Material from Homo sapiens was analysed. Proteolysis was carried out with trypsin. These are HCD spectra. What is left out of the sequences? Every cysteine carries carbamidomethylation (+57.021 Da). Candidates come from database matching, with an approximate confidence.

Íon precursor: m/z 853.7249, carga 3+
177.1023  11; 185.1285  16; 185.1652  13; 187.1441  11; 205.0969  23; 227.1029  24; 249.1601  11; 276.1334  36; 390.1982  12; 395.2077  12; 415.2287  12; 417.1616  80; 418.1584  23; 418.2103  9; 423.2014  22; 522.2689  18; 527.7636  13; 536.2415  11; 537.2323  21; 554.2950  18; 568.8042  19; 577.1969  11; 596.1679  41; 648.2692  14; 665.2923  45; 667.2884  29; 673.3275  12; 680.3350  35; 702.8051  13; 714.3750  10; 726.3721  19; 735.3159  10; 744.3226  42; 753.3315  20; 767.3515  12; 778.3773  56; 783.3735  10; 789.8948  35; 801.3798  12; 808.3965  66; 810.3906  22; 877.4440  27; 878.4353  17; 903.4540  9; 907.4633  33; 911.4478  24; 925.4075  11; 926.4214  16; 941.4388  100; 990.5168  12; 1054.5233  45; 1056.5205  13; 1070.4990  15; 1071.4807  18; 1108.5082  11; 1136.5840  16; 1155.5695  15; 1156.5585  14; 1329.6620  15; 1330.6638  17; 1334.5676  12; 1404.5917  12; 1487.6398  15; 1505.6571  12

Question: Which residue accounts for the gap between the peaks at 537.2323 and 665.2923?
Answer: For a gap of 128.0600, the match is glutamine (Q), with residue mass 128.0586.

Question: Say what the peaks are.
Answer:
| m/z | ion |
|---|---|
| 390.1982 | y3 |
| 537.2323 | y4 |
| 665.2923 | y5 |
| 778.3773 | y6 |
| 941.4388 | y7 |
| 1054.5233 | y8 |
| 527.7636 | y8++ |
| 1155.5695 | y9 |
| 185.1285 | b2 |
| 783.3735 | b7 |
| 911.4478 | b8 |
| 1071.4807 | b9 |
| 536.2415 | b9++ |
| 667.2884 | b11++ |
| 1404.5917 | b12 |
| 702.8051 | b12++ |
| 1505.6571 | b13 |
| 753.3315 | b13++ |
| 648.2692 | y5-NH3 |
| 714.3750 | y6-CH4SO |
| 877.4440 | y7-CH4SO |
| 1487.6398 | b13-H2O |
| 744.3226 | b13-H2O++ |

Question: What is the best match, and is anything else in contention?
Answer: ALTCSHLQCFDATLYIQM[Oxidation]NEK [99%]

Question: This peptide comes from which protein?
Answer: E3 SUMO-protein ligase PIAS1 (PIAS1, O75925), residues 348 to 368.

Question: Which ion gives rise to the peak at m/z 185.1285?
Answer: Ion: b2. m/z: 185.1285. Corresponds to the first 2 residues (AL), charge 1+.

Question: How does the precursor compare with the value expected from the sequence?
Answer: -2.9 ppm, based on a calculated m/z of 853.7274.